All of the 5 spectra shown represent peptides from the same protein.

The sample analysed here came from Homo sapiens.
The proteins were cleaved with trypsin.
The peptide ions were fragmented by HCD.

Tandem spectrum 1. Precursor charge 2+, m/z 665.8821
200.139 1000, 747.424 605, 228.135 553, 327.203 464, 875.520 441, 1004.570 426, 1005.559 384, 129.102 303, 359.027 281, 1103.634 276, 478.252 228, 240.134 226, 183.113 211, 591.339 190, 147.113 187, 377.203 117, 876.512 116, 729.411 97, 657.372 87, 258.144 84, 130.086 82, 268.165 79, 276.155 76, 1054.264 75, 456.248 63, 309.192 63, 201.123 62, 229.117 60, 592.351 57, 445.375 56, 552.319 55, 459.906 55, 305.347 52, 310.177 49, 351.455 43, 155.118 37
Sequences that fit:
1) NLVEKGVLTTEK (almost certain)
What each peak is:
200.139 1000 a2, 747.424 605 y7, 228.135 553 b2, 327.203 464 b3, 875.520 441 y8, 1004.570 426 y9, 1005.559 384 n/a, 129.102 303 y1-H2O, 359.027 281 n/a, 1103.634 276 y10, 478.252 228 y4, 240.134 226 n/a, 183.113 211 n/a, 591.339 190 y5, 147.113 187 y1, 377.203 117 y3, 876.512 116 n/a, 729.411 97 y7-H2O, 657.372 87 prec-NH3++, 258.144 84 y2-H2O, 130.086 82 y1-NH3, 268.165 79 n/a, 276.155 76 y2, 1054.264 75 n/a, 456.248 63 b4, 309.192 63 b3-H2O, 201.123 62 internal VE-CO, 229.117 60 internal VE, 592.351 57 n/a, 445.375 56 n/a, 552.319 55 y10++, 459.906 55 n/a, 305.347 52 n/a, 310.177 49 b3-NH3, 351.455 43 n/a, 155.118 37 n/a

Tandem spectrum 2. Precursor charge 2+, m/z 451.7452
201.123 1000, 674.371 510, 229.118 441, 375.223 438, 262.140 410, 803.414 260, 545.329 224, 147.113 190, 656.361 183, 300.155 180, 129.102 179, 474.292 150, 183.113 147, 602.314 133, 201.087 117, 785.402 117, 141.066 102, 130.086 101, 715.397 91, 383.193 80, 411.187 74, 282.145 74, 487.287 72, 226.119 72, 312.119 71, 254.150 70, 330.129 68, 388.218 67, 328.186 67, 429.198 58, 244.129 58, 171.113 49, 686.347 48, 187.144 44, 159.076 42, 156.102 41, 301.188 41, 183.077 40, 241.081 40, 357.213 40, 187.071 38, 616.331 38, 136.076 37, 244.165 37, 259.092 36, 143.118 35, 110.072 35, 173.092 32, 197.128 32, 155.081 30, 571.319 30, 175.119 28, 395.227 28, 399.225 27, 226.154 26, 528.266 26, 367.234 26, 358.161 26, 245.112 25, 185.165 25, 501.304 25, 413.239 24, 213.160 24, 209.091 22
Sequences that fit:
1) VQ[+0.9840]EAVLDK (almost certain)
What each peak is:
201.123 1000 a2, 674.371 510 y6, 229.118 441 b2, 375.223 438 y3, 262.140 410 y2, 803.414 260 y7, 545.329 224 y5, 147.113 190 y1, 656.361 183 y6-H2O, 300.155 180 internal EAV, 129.102 179 y1-H2O, 474.292 150 y4, 183.113 147 n/a, 602.314 133 n/a, 201.087 117 internal EA, 785.402 117 y7-H2O, 141.066 102 n/a, 130.086 101 y1-NH3, 715.397 91 n/a, 383.193 80 n/a, 411.187 74 b4-H2O, 282.145 74 internal EAV-H2O, 487.287 72 n/a, 226.119 72 n/a, 312.119 71 internal Q[+0.9840]EA-H2O, 254.150 70 n/a, 330.129 68 internal Q[+0.9840]EA, 388.218 67 n/a, 328.186 67 internal VLD, 429.198 58 b4, 244.129 58 y2-H2O, 171.113 49 internal AV, 686.347 48 n/a, 187.144 44 n/a, 159.076 42 n/a, 156.102 41 n/a, 301.188 41 n/a, 183.077 40 internal EA-H2O, 241.081 40 internal Q[+0.9840]E-H2O, 357.213 40 y3-H2O, 187.071 38 n/a, 616.331 38 n/a, 136.076 37 n/a, 244.165 37 n/a, 259.092 36 internal Q[+0.9840]E, 143.118 35 internal AV-CO, 110.072 35 n/a, 173.092 32 internal EA-CO, 197.128 32 n/a, 155.081 30 n/a, 571.319 30 n/a, 175.119 28 n/a, 395.227 28 n/a, 399.225 27 internal AVLD, 226.154 26 n/a, 528.266 26 b5, 367.234 26 n/a, 358.161 26 b3, 245.112 25 y2-NH3, 185.165 25 internal VL-CO, 501.304 25 n/a, 413.239 24 internal EAVL, 213.160 24 internal VL, 209.091 22 n/a

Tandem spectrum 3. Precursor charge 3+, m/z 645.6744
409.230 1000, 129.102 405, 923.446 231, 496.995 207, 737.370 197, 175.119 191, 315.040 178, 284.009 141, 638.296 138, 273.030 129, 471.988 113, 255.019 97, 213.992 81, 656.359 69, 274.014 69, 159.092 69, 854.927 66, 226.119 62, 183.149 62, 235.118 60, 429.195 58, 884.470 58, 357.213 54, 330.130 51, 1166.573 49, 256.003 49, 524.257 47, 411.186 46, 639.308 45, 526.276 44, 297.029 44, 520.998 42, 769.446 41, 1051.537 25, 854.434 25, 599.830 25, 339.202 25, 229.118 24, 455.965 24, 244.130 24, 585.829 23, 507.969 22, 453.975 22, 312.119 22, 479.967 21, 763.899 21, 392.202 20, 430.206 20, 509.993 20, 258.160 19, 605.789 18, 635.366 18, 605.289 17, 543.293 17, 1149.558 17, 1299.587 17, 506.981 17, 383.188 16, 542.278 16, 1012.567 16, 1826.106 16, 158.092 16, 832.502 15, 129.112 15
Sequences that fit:
1) KVQ[+0.9840]EAVLDKWVNDPHR (almost certain)
What each peak is:
409.230 1000 y3, 129.102 405 n/a, 923.446 231 y7, 496.995 207 n/a, 737.370 197 y6, 175.119 191 y1, 315.040 178 n/a, 284.009 141 n/a, 638.296 138 y5, 273.030 129 n/a, 471.988 113 n/a, 255.019 97 n/a, 213.992 81 n/a, 656.359 69 b6, 274.014 69 n/a, 159.092 69 imm W, 854.927 66 n/a, 226.119 62 n/a, 183.149 62 n/a, 235.118 60 b4-NH3++, 429.195 58 internal VQ[+0.9840]EA, 884.470 58 b8, 357.213 54 b3, 330.130 51 internal Q[+0.9840]EA, 1166.573 49 y9, 256.003 49 n/a, 524.257 47 y4, 411.186 46 n/a, 639.308 45 n/a, 526.276 44 y8++, 297.029 44 n/a, 520.998 42 n/a, 769.446 41 b7, 1051.537 25 y8, 854.434 25 y14++, 599.830 25 b10++, 339.202 25 b3-H2O, 229.118 24 internal VQ[+0.9840], 455.965 24 n/a, 244.130 24 internal DK, 585.829 23 n/a, 507.969 22 n/a, 453.975 22 n/a, 312.119 22 internal Q[+0.9840]EA-H2O, 479.967 21 n/a, 763.899 21 b13++, 392.202 20 y3-NH3, 430.206 20 internal DKW, 509.993 20 n/a, 258.160 19 n/a, 605.789 18 n/a, 635.366 18 n/a, 605.289 17 n/a, 543.293 17 internal LDKW, 1149.558 17 y9-NH3, 1299.587 17 n/a, 506.981 17 n/a, 383.188 16 n/a, 542.278 16 n/a, 1012.567 16 b9, 1826.106 16 n/a, 158.092 16 y1-NH3, 832.502 15 n/a, 129.112 15 imm R

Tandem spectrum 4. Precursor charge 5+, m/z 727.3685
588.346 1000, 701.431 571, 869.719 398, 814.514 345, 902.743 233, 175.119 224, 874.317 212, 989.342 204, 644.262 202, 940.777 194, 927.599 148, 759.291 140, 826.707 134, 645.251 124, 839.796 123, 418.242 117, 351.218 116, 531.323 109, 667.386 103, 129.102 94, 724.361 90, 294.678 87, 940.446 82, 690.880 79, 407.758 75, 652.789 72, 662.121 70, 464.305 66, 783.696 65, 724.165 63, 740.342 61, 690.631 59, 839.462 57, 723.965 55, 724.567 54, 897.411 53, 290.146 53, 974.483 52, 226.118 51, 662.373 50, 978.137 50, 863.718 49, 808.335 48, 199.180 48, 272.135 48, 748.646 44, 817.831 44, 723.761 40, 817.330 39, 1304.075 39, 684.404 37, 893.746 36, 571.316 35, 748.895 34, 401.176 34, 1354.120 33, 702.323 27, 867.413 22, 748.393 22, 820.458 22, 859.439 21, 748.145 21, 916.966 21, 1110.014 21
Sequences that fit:
1) RDEQDDDDKGDSKETRLTLMEEVLLLGLKDR (almost certain)
What each peak is:
588.346 1000 y5, 701.431 571 y6, 869.719 398 b22+++, 814.514 345 y7, 902.743 233 b23+++, 175.119 224 y1, 874.317 212 b7, 989.342 204 b8, 644.262 202 b5, 940.777 194 b24+++ 13C, 927.599 148 y8, 759.291 140 b6, 826.707 134 b21+++, 645.251 124 b11++, 839.796 123 y22+++ 13C, 418.242 117 y3, 351.218 116 y6++, 531.323 109 y4, 667.386 103 y17+++, 129.102 94 n/a, 724.361 90 prec-NH3^5 13C2, 294.678 87 y5++, 940.446 82 b24+++, 690.880 79 n/a, 407.758 75 y7++, 652.789 72 n/a, 662.121 70 n/a, 464.305 66 y8++, 783.696 65 b20+++, 724.165 63 prec-NH3^5 13C, 740.342 61 n/a, 690.631 59 n/a, 839.462 57 y22+++, 723.965 55 prec-NH3^5, 724.567 54 prec-NH3^5 13C3, 897.411 53 n/a, 290.146 53 y2, 974.483 52 n/a, 226.118 51 n/a, 662.373 50 n/a, 978.137 50 b25+++, 863.718 49 n/a, 808.335 48 b14-H2O++, 199.180 48 n/a, 272.135 48 b2, 748.646 44 n/a, 817.831 44 b14++ 13C, 723.761 40 prec-H2O^5, 817.330 39 b14++, 1304.075 39 b22++, 684.404 37 y6-NH3, 893.746 36 n/a, 571.316 35 y5-NH3, 748.895 34 n/a, 401.176 34 b3, 1354.120 33 n/a, 702.323 27 b18+++, 867.413 22 n/a, 748.393 22 n/a, 820.458 22 y21+++, 859.439 21 n/a, 748.145 21 n/a, 916.966 21 n/a, 1110.014 21 n/a

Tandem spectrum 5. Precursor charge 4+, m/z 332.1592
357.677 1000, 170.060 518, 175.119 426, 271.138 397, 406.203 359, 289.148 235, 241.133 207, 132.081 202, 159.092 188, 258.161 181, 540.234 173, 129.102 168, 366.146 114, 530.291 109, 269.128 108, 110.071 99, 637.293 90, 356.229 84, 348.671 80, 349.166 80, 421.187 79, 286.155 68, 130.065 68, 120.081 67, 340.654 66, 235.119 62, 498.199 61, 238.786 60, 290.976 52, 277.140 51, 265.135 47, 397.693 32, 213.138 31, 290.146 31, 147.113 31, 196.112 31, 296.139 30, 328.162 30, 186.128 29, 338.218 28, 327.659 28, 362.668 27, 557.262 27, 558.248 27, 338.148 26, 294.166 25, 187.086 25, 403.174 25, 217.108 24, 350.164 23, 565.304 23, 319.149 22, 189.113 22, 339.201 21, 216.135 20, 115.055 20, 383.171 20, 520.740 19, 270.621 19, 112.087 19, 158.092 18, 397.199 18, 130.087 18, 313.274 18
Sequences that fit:
1) WVNDPHRMDR (almost certain)
What each peak is:
357.677 1000 y5++, 170.060 518 n/a, 175.119 426 y1, 271.138 397 y6+++, 406.203 359 y6++, 289.148 235 y4++, 241.133 207 n/a, 132.081 202 n/a, 159.092 188 imm W, 258.161 181 a2, 540.234 173 internal HRMD, 129.102 168 n/a, 366.146 114 n/a, 530.291 109 n/a, 269.128 108 n/a, 110.071 99 imm H, 637.293 90 n/a, 356.229 84 n/a, 348.671 80 y5-H2O++, 349.166 80 y5-NH3++, 421.187 79 y3, 286.155 68 b2, 130.065 68 n/a, 120.081 67 n/a, 340.654 66 n/a, 235.119 62 internal PH, 498.199 61 b4-NH3, 238.786 60 y5+++, 290.976 52 n/a, 277.140 51 n/a, 265.135 47 n/a, 397.693 32 y6-NH3++, 213.138 31 n/a, 290.146 31 y2, 147.113 31 n/a, 196.112 31 n/a, 296.139 30 n/a, 328.162 30 n/a, 186.128 29 n/a, 338.218 28 n/a, 327.659 28 prec-H2O++++, 362.668 27 n/a, 557.262 27 n/a, 558.248 27 n/a, 338.148 26 n/a, 294.166 25 internal HR, 187.086 25 n/a, 403.174 25 y3-H2O, 217.108 24 n/a, 350.164 23 n/a, 565.304 23 n/a, 319.149 22 n/a, 189.113 22 n/a, 339.201 21 n/a, 216.135 20 n/a, 115.055 20 n/a, 383.171 20 b3-NH3, 520.740 19 y8++, 270.621 19 n/a, 112.087 19 imm R-NH3, 158.092 18 y1-NH3, 397.199 18 y6-H2O++, 130.087 18 n/a, 313.274 18 n/a

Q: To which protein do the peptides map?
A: Golgi phosphoprotein 3 (GOLPH3, Q9H4A6).

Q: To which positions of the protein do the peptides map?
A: RDEQDDDDKGDSKETRLTLMEEVLLLGLKDR (44-74), NLVEKGVLTTEK (180-191), KVQEAVLDKWVNDPHR (216-231), VQEAVLDK (217-224), WVNDPHRMDR (225-234).

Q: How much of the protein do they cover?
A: 62 of 298 residues covered (21%).